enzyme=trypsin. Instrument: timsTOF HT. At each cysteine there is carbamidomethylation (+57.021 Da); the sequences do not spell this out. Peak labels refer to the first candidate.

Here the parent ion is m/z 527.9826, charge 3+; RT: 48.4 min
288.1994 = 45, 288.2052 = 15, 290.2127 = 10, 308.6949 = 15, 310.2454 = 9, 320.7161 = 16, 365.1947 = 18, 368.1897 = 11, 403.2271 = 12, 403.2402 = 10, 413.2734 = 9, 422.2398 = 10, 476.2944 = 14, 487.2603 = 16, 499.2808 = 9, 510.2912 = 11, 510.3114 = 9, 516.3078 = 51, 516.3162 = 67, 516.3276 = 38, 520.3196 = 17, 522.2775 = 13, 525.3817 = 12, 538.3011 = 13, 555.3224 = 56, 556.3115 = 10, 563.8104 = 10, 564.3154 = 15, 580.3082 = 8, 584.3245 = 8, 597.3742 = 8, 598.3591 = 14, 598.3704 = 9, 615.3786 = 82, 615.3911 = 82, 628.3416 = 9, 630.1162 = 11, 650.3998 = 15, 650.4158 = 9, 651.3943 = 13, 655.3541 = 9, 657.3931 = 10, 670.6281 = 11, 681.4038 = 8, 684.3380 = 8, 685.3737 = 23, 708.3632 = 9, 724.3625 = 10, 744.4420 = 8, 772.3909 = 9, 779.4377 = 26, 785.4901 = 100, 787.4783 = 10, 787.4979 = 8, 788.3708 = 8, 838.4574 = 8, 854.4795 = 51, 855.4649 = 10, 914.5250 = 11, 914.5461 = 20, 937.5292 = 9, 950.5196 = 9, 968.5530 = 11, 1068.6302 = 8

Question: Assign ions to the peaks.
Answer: 288.2052 = y2 +LR | 403.2271 = y3 +D | 516.3162 = y4 +L | 615.3786 = y5 +V | 785.4901 = y7 +GI | 914.5250 = y8 +E | 555.3224 = b5 | 854.4795 = b8 +IEG | 499.2808 = y4-NH3 | 597.3742 = y5-H2O | 598.3591 = y5-NH3 | 538.3011 = b5-NH3 | 650.3998 = b6-H2O | 651.3943 = b6-NH3 | 779.4377 = b7-H2O | 950.5196 = b9-NH3

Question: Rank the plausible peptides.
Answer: LKAQNIEGIVLDLR, probability 99%

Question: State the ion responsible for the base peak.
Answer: At m/z 785.4901: y7, corresponding to the last 7 residues (GIVLDLR), charge 1+.

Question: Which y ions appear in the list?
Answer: y2, y3, y4, y5, y7 and y8.

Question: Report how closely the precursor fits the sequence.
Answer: Calculated m/z 527.9823 implies an error of +0.6 ppm.